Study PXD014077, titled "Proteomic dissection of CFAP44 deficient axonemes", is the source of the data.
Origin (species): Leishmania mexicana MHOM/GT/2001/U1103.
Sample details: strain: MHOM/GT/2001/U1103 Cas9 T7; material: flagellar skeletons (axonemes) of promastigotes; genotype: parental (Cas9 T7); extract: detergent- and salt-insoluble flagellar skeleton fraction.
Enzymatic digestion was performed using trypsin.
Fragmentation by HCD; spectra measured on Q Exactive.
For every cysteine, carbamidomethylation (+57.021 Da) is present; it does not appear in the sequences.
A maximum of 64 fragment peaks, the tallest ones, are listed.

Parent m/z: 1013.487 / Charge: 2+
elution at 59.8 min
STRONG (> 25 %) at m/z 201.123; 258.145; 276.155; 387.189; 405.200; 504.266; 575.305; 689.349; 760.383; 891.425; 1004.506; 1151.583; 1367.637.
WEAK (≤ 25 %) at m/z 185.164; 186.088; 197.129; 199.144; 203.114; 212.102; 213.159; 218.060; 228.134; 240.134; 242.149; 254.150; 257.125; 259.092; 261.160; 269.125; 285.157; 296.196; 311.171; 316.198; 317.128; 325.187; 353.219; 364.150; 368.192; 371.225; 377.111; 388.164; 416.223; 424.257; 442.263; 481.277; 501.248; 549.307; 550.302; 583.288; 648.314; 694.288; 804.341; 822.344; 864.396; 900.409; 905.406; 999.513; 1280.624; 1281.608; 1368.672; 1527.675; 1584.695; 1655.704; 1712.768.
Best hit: TVLGAGCSEFLMANAVEEK
Certainty: confident, 99%
Mods: only the fixed ones
Elemental formula: C86H140N22O30S2
Calculated mass: 2024.9547 Da
Backbone bonds with an ion: 16 of 18
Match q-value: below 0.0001
Protein match: CCT-beta (LMXM_27_1260, E9AZ29)
Position in protein: 405-423
Species: Leishmania mexicana
Neutral mass: 2024.959 Da
Explained peaks:
- 201.123: b2
- 760.383: y7
- 891.425: y8
- 387.189: y3-H2O
- 1004.506: y9
- 575.305: y5
- 689.349: y6
- 504.266: y4
- 1151.583: y10
- 258.145: y2-H2O
- 1367.637: y12
- 405.200: y3
- 276.155: y2
- 1584.695: y14
- 1280.624: y11
- 186.088: AN internal
- 1527.675: y13
- 364.150: SEF internal
- 257.125: ANA internal
- 1712.768: y16
- 388.164: y3-NH3
- 242.149: LGA internal
- 296.196: b3-H2O
- 371.225: b4
- 424.257: b5-H2O
- 481.277: b6-H2O
- 353.219: b4-H2O
- 442.263: b5
- 285.157: NAV internal
- 261.160: FL internal
- 377.111: CSE internal
- 218.060: GC internal
- 317.128: MAN internal
- 213.159: VL internal
- 185.164: VL-CO internal
- 259.092: EE internal